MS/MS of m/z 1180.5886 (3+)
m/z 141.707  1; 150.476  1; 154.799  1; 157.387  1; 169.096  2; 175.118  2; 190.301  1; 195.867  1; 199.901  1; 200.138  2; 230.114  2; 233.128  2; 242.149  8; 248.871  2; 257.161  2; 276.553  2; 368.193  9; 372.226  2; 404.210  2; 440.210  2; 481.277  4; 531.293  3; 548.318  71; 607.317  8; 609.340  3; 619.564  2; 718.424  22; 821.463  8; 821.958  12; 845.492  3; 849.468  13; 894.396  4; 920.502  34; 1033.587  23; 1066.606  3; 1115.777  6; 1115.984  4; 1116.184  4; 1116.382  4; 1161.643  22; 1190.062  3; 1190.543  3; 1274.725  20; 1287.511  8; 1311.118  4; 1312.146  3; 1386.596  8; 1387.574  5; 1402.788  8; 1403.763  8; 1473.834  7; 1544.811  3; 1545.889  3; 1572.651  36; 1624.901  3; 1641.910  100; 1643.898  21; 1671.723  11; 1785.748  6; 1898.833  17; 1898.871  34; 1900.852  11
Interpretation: LQVEHPC[Cysteinyl]TEMVADVNLPAAQLQIAMGIPLYR [85%]
PTMs: cysteinylation on C7
Calculated mass: 3538.7445 Da
Bond coverage: 18 of 30
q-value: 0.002
Protein match: Acetyl-CoA carboxylase 1 (ACACA, Q13085)
Position in protein: 442-472
Protein's organism: Homo sapiens
Observed mass: 3538.744 Da
Order taken from the database: L1-Q2, V3-H5, P6-M10, A12-D13, P17-A18, G26-I27, P28-Y30
Fragment annotation: 169.10 -> internal-PA | 175.12 -> y1 | 242.15 -> b2 | 368.19 -> internal-PAAQ | 481.28 -> internal-PAAQL | 531.29 -> y4-NH3 | 548.32 -> y4 | 607.32 -> b5 | 718.42 -> y6 | 821.46 -> y15++ | 821.96 -> y15++ M+1 | 849.47 -> y7 | 920.50 -> y8 | 1033.59 -> y9 | 1161.64 -> y10 | 1190.06 -> b21++ | 1274.73 -> y11 | 1287.51 -> b10 | 1386.60 -> b11 | 1402.79 -> y12 | 1473.83 -> y13 | 1572.65 -> b13 | 1624.90 -> y15-NH3 | 1641.91 -> y15 | 1671.72 -> b14 | 1785.75 -> b15 | 1898.83 -> b16

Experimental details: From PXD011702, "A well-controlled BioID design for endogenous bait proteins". Sample source (organism): Homo sapiens. Conditions of this sample: strain: HCT116; material: cells; treatment: doxorubicin and biotin; dose: doxorubicin 1 µM; biotin 50 µM; time: 24 h; medium: McCoy's 5A with dialyzed FBS; extract: streptavidin enrichment of biotinylated proteins. Digestion was done with trypsin. Acquired on Q Exactive. The peak lists were processed by MaxQuant, which moves fragments of known charge to their 1+ m/z.